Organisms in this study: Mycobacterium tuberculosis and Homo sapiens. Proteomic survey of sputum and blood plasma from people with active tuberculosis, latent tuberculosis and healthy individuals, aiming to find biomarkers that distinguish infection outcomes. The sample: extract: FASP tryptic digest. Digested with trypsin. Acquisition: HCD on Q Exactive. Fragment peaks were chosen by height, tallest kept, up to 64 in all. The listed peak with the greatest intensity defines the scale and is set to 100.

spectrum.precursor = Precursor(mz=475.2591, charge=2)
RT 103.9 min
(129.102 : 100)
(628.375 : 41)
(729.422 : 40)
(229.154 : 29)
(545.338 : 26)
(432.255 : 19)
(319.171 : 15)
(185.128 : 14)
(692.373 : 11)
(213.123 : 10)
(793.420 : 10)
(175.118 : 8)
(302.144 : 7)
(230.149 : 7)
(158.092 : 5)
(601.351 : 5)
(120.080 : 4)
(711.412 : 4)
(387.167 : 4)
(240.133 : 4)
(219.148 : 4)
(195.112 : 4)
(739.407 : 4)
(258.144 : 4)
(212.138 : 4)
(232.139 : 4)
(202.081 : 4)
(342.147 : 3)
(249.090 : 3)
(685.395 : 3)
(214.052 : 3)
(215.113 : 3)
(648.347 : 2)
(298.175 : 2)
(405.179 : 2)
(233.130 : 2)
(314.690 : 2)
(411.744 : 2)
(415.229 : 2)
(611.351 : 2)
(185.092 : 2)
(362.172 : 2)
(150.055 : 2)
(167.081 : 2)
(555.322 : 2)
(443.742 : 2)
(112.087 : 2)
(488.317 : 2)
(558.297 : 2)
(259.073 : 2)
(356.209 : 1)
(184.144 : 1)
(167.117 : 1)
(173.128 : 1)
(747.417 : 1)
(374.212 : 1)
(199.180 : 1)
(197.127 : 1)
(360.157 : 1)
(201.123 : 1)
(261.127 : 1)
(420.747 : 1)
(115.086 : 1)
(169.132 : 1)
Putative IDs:
- [Carbamidomethyl]-VTM[Oxidation]LISGR, 90%
Mods: carbamidomethylation on the N-terminus and oxidation on M3
Formula: C39H72N12O13S
Theoretical neutral mass: 948.5063 Da
Share of listed intensity explained: 71%
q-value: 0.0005
Observed mass: 948.504 Da
Order not shown by the fragments: none
Identified fragments:
112.087 imm(R-NH3)
129.102 a1
158.092 y1-NH3
173.128 int. IS-CO
175.118 y1
201.123 int. IS
215.113 y2-NH3
230.149 a2
232.139 y2
233.130 int. M[Oxidation]L-CO
240.133 b2-H2O
249.090 int. TM[Oxidation]
258.144 b2
261.127 int. M[Oxidation]L
302.144 y3-NH3
319.171 y3
362.172 int. TM[Oxidation]L
374.212 int. M[Oxidation]LI
387.167 b3-H2O
405.179 b3
415.229 y4-NH3
432.255 y4
545.338 y5
628.375 y6-CH4SO
692.373 y6
729.422 y7-CH4SO
793.420 y7